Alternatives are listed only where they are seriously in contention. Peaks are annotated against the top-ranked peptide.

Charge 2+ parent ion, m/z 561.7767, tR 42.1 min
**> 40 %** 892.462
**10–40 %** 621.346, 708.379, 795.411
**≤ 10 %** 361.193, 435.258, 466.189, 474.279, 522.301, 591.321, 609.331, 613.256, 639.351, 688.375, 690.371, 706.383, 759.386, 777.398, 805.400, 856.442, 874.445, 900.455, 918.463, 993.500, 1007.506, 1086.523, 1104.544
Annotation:
361.193	y2+ +RW
474.279	y3+ +L
621.346	y4+ +F
708.379	y5+ +S
795.411	y6+ +S
892.462	y7+ +P
993.500	y8+ +T
918.463	b8+
690.371	y5-H2O+
777.398	y6-H2O+
874.445	y7-H2O+
900.455	b8-H2O+
688.375	internal PSSFLR
Rank 1: ETPSSFLRW
ID confidence: 99%
Formula: C52H75N13O15; Calculated monoisotopic mass: 1121.5506 Da; Explained intensity: 88%; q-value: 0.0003; Protein match: Hyaluronan synthase 1 (HAS1, Q92839); Location: 364-372; Organism: Homo sapiens; Precursor neutral mass: 1121.539 Da

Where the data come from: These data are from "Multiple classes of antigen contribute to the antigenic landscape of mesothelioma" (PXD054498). Taxon: Homo sapiens. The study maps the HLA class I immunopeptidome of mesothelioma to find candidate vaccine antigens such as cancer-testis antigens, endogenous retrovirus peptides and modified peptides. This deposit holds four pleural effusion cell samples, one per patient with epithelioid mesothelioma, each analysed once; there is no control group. Experimental condition: material: pleural effusion cells; clinical group: epithelioid malignant pleural mesothelioma; extract: HLA class I peptides (W6/32 immunoprecipitation). A protease was not used on the sample before the peptides were measured. The experiment used Bruker Daltonics timsTOF series as its mass spectrometer.